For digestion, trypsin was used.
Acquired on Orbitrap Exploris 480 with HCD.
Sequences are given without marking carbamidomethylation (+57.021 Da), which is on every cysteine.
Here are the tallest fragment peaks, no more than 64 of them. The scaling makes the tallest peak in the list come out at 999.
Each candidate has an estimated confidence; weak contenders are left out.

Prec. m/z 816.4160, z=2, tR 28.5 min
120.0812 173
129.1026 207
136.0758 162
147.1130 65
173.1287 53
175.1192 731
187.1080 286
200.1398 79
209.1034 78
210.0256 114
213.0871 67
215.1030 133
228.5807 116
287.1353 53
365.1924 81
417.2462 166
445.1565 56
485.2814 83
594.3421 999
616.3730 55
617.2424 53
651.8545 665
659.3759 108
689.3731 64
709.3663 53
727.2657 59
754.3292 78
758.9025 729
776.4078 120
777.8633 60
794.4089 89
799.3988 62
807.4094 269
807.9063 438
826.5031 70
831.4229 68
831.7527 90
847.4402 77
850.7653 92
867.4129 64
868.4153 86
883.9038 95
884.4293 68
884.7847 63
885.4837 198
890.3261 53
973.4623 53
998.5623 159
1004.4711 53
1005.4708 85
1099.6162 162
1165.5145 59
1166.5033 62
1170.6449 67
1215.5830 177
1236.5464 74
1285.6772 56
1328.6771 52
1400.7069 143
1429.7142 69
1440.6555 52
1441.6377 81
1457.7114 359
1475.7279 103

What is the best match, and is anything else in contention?
DVDDATLSRLELER (confident)

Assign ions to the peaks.
ion	m/z
y1	175.12
y3	417.25
y5	659.38
y10^2	594.34
y11^2	651.85
y12^2	709.37
y13^2	758.90
b2	215.10
b4	445.16
b6	617.24
b9	973.46
b11	1215.58
b12	1328.68
b13	1457.71
y2-NH3	287.14
y7-NH3	885.48
y8-NH3	998.56
y9-NH3	1099.62
y10-NH3	1170.64
y11-NH3	1285.68
y12-NH3	1400.71
a2	187.11
a13	1429.71
parent-H2O^2	807.41
parent-NH3^2	807.91

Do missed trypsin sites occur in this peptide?
The sequence shows 1: after R9.